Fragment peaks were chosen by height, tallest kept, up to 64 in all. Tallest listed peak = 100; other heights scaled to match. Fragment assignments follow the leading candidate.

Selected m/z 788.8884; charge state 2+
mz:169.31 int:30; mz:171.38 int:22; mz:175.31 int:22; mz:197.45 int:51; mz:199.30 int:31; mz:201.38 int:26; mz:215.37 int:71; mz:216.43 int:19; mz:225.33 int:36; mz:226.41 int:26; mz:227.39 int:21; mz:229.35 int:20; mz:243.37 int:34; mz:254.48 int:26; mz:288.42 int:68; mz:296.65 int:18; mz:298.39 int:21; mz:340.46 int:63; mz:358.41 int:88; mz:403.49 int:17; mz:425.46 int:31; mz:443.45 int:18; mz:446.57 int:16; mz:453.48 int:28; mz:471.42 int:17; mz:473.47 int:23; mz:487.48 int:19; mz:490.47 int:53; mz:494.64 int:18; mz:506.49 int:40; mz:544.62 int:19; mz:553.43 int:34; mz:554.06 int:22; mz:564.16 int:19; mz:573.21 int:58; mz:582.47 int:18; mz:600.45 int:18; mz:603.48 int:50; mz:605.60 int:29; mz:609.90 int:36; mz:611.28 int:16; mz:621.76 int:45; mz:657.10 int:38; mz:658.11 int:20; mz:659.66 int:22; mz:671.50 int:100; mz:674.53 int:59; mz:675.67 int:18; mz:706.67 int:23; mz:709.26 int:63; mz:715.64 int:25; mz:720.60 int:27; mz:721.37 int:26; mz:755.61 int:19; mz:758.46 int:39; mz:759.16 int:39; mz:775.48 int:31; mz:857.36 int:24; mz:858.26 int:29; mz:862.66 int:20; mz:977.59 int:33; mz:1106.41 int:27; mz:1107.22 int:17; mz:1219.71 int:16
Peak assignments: y1 +R at 175.31, y2 +L at 288.42, y3 +D at 403.49, y4 +S at 490.47, y5 +L at 603.48, y6 +A at 674.53, y7 +T at 775.48, y8 +S at 862.66, y9 +D at 977.59, y10++ +E at 554.06, y11 +L at 1219.71, b2 +EL at 243.37, b3 +D at 358.41, b4 +L at 471.42, b5 +E at 600.45, y4-NH3 at 473.47, b2-H2O at 225.33, b4-H2O at 453.48, b5-H2O at 582.47, a2 at 215.37, a4 at 443.45, b6 or y13-H2O++ at 715.64, y6 M+1 at 675.67
Peptide call: ELDLEDSTALSDLR (confidence 0.99)
Calculated monoisotopic mass: 1575.7628 Da; Matched intensity: 38%; Neutral mass: 1575.762 Da; Order not shown by the fragments: E1-L2

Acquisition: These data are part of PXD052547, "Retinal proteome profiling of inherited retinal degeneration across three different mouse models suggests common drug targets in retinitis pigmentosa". Material from Mus musculus was analysed. Recorded for this sample: material: retina; genotype: RhoP23H/WT heterozygous; health: retinitis pigmentosa model (autosomal dominant). Peptides were produced with trypsin as the protease. The measurements used Orbitrap Fusion Lumos as the mass spectrometer and HCD for fragmentation. Expect fragment mass errors of up to 0.5 m/z.